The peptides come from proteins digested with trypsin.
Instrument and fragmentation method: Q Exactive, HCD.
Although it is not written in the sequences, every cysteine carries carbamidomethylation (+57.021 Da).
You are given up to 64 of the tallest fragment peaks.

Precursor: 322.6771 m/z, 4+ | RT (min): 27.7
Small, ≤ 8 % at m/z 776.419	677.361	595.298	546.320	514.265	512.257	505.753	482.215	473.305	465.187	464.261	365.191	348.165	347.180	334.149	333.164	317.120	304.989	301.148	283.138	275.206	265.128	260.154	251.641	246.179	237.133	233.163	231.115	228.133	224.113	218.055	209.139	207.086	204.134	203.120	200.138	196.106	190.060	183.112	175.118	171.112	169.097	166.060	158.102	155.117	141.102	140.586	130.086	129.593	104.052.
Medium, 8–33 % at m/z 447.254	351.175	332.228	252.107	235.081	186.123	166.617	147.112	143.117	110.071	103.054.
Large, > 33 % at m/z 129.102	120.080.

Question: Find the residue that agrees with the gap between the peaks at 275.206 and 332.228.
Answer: A difference of 57.022 is observed; it matches glycine (G), residue mass 57.021.

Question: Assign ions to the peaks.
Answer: 147.11 is y1 +K, 275.21 is y2 +K, 332.23 is y3 +G, 166.62 is y3++, 447.25 is y4 +D, 546.32 is y5 +V, 677.36 is y6 +M, 514.27 is y9++ +NHV, 512.26 is b4, 129.10 is y1-H2O, 130.09 is y1-NH3, 129.59 is y2-NH3++, 158.10 is y3-NH3++, 505.75 is y9-NH3++, 233.16 is a2, 186.12 is GK internal, 200.14 is IN-CO internal, 203.12 is VM-CO internal, 209.14 is HV-CO internal, 224.11 is NH-CO internal, 228.13 is IN internal, 231.12 is VM internal, 237.13 is HV internal, 252.11 is NH internal, 301.15 is DGK internal, 351.18 is NHV internal, 365.19 is INH internal, 464.26 is INHV internal, 482.22 is NHVM internal, 104.05 is imm(M), 110.07 is imm(H), 120.08 is imm(F)

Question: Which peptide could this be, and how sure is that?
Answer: FINHVMVDGKK (confident)